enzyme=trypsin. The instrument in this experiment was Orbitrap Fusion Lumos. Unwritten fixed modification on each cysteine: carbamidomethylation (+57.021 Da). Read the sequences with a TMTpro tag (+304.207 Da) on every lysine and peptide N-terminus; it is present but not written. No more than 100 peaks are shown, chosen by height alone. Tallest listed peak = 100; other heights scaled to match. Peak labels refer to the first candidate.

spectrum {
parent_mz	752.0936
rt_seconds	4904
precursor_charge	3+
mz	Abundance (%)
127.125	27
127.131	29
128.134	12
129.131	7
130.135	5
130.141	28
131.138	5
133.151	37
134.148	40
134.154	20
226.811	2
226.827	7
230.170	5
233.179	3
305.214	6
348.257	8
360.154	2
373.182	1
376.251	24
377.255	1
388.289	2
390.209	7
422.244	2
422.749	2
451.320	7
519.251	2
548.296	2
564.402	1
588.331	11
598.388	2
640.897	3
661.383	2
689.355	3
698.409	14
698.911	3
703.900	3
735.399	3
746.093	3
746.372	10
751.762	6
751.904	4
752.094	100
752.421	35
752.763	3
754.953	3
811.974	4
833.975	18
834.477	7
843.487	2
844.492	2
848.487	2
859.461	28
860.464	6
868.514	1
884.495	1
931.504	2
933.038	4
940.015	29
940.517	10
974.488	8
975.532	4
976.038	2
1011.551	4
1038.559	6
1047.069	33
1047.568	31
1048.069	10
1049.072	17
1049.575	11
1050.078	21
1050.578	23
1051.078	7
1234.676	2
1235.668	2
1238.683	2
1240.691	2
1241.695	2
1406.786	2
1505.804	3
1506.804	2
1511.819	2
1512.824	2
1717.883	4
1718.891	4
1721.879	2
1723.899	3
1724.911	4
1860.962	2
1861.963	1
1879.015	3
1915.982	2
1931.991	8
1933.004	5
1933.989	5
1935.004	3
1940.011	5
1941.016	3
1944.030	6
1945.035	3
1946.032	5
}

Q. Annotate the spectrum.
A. 390.209 y3, 519.251 y4, 689.355 y6, 746.372 y7, 859.461 y8, 974.488 y9, 1406.786 y10, 703.900 y10^2, 833.975 y12^2, 1879.015 y14, 940.015 y14^2, 376.251 b1, 588.331 b3, 735.399 b4, 848.487 b5, 640.897 b6^2, 698.409 b7^2, 754.953 b8^2, 811.974 b10^2, 868.514 b11^2, 933.038 b12^2, 373.182 y3-17, 931.504 y14-17^2, 348.257 a1, 746.093 p-18^3, 752.094 p^3, 360.154 int(PDF), 305.214 cleaved tag, 127.125 tag reporter, 127.131 tag reporter, 128.134 tag reporter, 129.131 tag reporter, 130.135 tag reporter, 130.141 tag reporter, 131.138 tag reporter, 133.151 tag reporter, 134.148 tag reporter, 134.154 tag reporter, 377.255 b1 13C, 698.911 b7^2 13C, 834.477 y12^2 13C, 860.464 y8 13C, 940.517 y14^2 13C

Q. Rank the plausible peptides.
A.
* APDFLKDIGGLETNR, confident

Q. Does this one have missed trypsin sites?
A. 1 left uncut: after K6.

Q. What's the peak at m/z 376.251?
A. Assignment for m/z 376.251: b1, i.e. the first residue (A), charge 1+.

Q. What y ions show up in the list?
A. y3, y4, y6, y7, y8, y9, y10, y12 and y14.